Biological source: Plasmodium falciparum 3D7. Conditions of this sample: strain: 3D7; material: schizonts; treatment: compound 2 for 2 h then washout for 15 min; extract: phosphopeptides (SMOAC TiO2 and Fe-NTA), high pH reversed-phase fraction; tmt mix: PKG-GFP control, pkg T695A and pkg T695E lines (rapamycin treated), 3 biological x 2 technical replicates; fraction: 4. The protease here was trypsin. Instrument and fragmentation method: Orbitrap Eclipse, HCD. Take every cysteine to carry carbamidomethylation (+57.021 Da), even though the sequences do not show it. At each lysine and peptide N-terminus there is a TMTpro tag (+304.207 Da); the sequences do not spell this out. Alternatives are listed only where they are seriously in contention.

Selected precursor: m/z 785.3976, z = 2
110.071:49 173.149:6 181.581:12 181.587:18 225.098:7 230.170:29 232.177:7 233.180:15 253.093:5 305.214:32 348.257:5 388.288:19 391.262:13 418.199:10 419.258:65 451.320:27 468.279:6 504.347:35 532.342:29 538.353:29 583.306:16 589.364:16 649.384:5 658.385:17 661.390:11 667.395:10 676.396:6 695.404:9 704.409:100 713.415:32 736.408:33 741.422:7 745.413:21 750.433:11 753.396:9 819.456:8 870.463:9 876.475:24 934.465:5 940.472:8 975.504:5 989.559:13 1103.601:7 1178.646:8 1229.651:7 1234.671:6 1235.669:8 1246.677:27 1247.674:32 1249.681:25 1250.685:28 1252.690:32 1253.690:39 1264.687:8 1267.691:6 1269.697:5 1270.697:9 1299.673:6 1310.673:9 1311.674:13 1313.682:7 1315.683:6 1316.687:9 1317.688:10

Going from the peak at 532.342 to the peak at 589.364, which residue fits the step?
They sit 57.022 apart, and that matches glycine (G) (residue mass 57.021).

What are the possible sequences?
NIGS[Phospho]M[Oxidation]ESK
Estimated confidence: 99%
Lower-ranked matches: none

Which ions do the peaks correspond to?
y1 at 451.320, y2 at 538.353, y3 at 667.395, b1 at 419.258, b2 at 532.342, b3 at 589.364, y3-H2O at 649.384, y4-CH4SO at 750.433, y6-H3PO4 at 940.472, b4-H3PO4 at 658.385, b6-H3PO4 at 934.465, a1 at 391.262, a2 at 504.347, p-H3PO4^2 at 736.408, p-CH4SO^2 at 753.396, intact tag at 305.214